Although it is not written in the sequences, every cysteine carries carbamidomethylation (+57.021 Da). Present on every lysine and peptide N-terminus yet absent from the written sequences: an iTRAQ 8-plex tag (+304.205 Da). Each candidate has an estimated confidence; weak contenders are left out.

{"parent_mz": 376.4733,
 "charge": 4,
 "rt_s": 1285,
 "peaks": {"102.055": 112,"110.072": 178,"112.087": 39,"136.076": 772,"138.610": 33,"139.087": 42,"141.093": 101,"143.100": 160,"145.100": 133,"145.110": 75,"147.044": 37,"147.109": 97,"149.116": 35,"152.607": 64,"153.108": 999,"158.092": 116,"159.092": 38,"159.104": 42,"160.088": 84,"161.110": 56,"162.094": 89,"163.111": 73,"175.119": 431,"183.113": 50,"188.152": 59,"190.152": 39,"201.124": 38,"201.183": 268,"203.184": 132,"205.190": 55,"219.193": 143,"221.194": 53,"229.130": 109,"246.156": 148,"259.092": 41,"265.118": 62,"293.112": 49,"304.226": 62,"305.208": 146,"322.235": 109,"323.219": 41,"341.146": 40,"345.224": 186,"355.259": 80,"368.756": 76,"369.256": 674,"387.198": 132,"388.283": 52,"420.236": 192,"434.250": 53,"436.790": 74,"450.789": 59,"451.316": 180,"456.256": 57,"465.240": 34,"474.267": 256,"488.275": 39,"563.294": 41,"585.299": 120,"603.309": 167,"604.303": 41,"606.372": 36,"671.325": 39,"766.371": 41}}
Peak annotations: 175.12 y1; 246.16 y2; 345.22 y3; 474.27 y4; 603.31 y5; 766.37 y6; 369.26 b1 2+; 450.79 b2 2+; 158.09 y1-NH3; 229.13 y2-NH3; 456.26 y4-H2O; 585.30 y5-H2O; 102.06 E immonium; 112.09 R-NH3 immonium; 136.08 Y immonium
Candidate peptides:
* KYEEVAR (secure, 99%)
Modified residues: only the fixed ones | Mass error: -4.9 ppm | Matched intensity: 41% | Precursor neutral mass: 1501.864 Da | Residues the ladder does not order: none

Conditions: The sample was taken from Homo sapiens. Conditions of this sample: material: uterosacral ligament connective tissue. Digestion: trypsin. Tandem mass spectra were obtained on Q Exactive.